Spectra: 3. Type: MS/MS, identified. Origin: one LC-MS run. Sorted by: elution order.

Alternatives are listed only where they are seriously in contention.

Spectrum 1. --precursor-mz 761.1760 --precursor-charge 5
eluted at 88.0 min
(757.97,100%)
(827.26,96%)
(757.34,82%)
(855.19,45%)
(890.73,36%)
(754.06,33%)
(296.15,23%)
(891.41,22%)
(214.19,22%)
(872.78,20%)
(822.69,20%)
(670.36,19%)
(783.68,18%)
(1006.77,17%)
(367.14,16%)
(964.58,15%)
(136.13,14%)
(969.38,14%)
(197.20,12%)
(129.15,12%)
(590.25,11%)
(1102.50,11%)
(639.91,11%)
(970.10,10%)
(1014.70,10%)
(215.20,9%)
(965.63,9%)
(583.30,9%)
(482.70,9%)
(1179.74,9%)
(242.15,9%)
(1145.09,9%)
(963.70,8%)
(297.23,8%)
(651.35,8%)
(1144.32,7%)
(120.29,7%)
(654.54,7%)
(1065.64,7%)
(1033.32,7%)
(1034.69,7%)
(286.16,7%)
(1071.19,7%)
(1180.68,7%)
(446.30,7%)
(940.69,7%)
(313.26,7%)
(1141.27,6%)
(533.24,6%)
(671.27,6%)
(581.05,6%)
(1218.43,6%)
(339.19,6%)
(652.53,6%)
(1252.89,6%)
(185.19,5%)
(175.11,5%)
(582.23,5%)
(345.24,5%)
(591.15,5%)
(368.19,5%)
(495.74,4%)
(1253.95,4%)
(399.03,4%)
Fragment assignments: 296.15 -> b_3-NH3, 214.19 -> a_2, 670.36 -> y_6, 367.14 -> b_4-NH3, 964.58 -> y_8 or b_10-H2O, 136.13 -> immonium Y, 969.38 -> y_25^3+, 590.25 -> y_10^2+, 639.91 -> y_11^2+, 583.30 -> y_5, 482.70 -> y_8^2+, 1179.74 -> y_10, 242.15 -> b_2, 651.35 -> b_7-H2O, 1065.64 -> y_9, 1180.68 -> y_10 iso1, 446.30 -> y_4, 313.26 -> b_3, 533.24 -> y_9^2+, 671.27 -> y_6 iso1, 175.11 -> y_1, 345.24 -> y_3, 368.19 -> b_4-NH3 iso1
Candidate: QLAALGDILSKYEEDRSAPMDFAVNTYMSHTGIR isolated at M+2 (good, 90%)
PTMs: none; Organism: Mus musculus; Residues whose order the peaks leave open: Q1-L2, A4-L9, S10-A23, Y27-M28, G32-I33

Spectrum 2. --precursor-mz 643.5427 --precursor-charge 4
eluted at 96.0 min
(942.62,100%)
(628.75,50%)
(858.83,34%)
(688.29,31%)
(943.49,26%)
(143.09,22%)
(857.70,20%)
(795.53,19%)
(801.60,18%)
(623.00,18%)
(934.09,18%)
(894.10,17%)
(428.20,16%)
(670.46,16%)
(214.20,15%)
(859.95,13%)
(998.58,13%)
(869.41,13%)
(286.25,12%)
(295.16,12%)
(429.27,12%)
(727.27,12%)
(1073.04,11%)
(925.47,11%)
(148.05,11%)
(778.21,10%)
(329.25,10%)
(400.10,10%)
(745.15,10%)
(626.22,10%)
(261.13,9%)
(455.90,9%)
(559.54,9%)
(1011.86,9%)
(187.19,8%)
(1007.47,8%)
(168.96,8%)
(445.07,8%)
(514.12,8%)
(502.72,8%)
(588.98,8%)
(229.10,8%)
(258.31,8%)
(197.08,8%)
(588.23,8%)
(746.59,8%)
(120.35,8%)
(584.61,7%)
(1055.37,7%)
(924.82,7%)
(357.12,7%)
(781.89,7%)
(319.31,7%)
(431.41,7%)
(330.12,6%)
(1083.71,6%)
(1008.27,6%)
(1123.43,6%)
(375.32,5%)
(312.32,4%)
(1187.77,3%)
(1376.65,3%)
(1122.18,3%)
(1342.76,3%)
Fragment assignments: 942.62 -> y_16^2+, 858.83 -> y_14^2+, 688.29 -> b_7 or y_11^2+, 143.09 -> b_2, 801.60 -> y_13^2+, 894.10 -> y_15^2+, 428.20 -> b_5, 295.16 -> y_2, 148.05 -> y_1, 329.25 -> b_4, 745.15 -> y_12^2+, 588.23 -> y_9^2+, 1122.18 -> y_19^2+
Candidate: AAGEVMEPANLLAEEKDEDLLFE + a calcium ion in place of two protons (+37.947 Da) (site open) (good, 90%)
Organism: Mus musculus

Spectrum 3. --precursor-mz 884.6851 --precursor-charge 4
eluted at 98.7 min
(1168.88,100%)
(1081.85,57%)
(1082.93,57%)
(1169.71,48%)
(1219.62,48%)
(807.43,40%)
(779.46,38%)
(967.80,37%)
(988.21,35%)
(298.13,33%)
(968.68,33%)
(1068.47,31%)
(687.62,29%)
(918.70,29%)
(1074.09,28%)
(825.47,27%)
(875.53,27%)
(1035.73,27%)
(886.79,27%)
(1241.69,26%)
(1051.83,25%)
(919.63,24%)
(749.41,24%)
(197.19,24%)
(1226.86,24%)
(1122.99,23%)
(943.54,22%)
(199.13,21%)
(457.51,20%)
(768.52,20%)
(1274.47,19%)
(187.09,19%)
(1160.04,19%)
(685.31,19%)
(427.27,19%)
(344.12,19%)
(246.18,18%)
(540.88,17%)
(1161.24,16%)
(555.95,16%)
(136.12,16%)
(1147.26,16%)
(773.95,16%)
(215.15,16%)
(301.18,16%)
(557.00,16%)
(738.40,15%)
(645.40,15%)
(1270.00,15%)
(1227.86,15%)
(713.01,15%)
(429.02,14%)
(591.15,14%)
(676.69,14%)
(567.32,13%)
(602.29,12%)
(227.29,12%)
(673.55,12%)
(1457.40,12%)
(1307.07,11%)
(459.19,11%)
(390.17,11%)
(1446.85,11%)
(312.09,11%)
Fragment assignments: 1081.85 -> y_20^2+, 807.43 -> y_7-H2O, 967.80 -> y_18^2+, 988.21 -> y_28^3+, 687.62 -> b_12^2+, 918.70 -> y_17^2+, 825.47 -> y_7, 1035.73 -> b_19^2+, 1241.69 -> y_11, 1274.47 -> b_11, 344.12 -> y_3-NH3, 246.18 -> y_2, 136.12 -> immonium Y, 301.18 -> b_2, 738.40 -> y_6, 645.40 -> b_5, 591.15 -> y_5
Candidate: HYSWAADTLDNVNLVSSPVHSGFLVSFMVDAR isolated at M+1 (good, 90%)
PTMs: none; Organism: Mus musculus; Residues whose order the peaks leave open: H1-Y2, S3-W4, A6-N11, N13-L14, S16-V19, H20-S21, G22-V25, M28-D30, A31-R32

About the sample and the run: Organism of origin: Mus musculus. The study maps proteins that bind the glutamate receptor delta-1 (GluD1) at developing synapses, to explain how it organises inhibitory synapses. GluD1 was immunoprecipitated from synaptic membrane fractions of postnatal day 15 mouse brains in three independent replicates, each compared with a control pull-down using total rabbit IgG. Experimental condition: strain: Swiss; material: brain synaptic membrane fraction; time: postnatal day 15; extract: immunoprecipitation, on-bead tryptic digest. Proteins were subjected to digestion with trypsin. Mass spectrometer Orbitrap Fusion Lumos, fragmentation HCD. Expect fragment mass errors of up to 0.5 m/z.